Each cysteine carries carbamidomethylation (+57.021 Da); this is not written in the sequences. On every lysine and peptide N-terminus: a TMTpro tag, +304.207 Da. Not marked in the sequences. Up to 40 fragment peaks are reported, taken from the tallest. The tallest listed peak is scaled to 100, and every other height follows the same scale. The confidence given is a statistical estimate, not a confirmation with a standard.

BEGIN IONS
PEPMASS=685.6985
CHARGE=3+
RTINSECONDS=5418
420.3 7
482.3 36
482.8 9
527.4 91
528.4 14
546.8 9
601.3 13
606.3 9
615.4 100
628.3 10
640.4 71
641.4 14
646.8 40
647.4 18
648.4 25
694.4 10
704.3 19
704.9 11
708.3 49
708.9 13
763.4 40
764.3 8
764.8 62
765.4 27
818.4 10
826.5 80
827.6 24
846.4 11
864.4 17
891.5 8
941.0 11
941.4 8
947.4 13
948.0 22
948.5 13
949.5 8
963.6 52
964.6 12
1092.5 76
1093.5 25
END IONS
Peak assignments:
m/z 527.4: y5
m/z 640.4: y6 +L
m/z 826.5: y7 +W
m/z 963.6: y8 +H
m/z 482.3: y8++
m/z 646.8: y11++ +TVE
m/z 704.3: y12++ +D
m/z 818.4: y14++ +LD
m/z 420.3: b1 +D
m/z 648.4: b3 +LD
m/z 763.4: b4 +D
m/z 864.4: b5 +T
m/z 615.4: b8++ +VEH
m/z 708.3: b9++ +W
m/z 764.8: b10++ +L
m/z 891.5: b13++ +PGV
m/z 941.0: b14++ +V
m/z 846.4: b5-H2O
m/z 606.3: b8-H2O++
m/z 546.8: y9++ or b7++
m/z 1092.5: b7 or y9
m/z 528.4: y5 M+1
m/z 641.4: y6 M+1
m/z 764.3: b4 M+1
m/z 827.6: y7 M+1
m/z 964.6: y8 M+1
Leading candidate: DLDDTVEHWLPGVVR
Confidence: confident
PTMs: only the fixed ones | Chemical formula: C86[13C]7H144N22[15N]2O28 | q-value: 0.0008 | Protein match: D-alanyl-D-alanine carboxypeptidase (KY5_2683c, A0A291Q7J8) | Taxon: Streptomyces formicae | Neutral mass: 2054.074 Da | Stretches of unproven order: L2-D3, V6-E7, P11-V13

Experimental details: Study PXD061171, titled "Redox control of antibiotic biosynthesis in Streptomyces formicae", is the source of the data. The sample under study is from Streptomyces formicae. Sample details: material: whole-cell biomass; medium: SFM agar; time: 5 days growth. Digested with trypsin. The spectra come from Orbitrap Eclipse, and fragmentation was by CID. Low-resolution MS/MS; allow 0.5 m/z on fragment masses.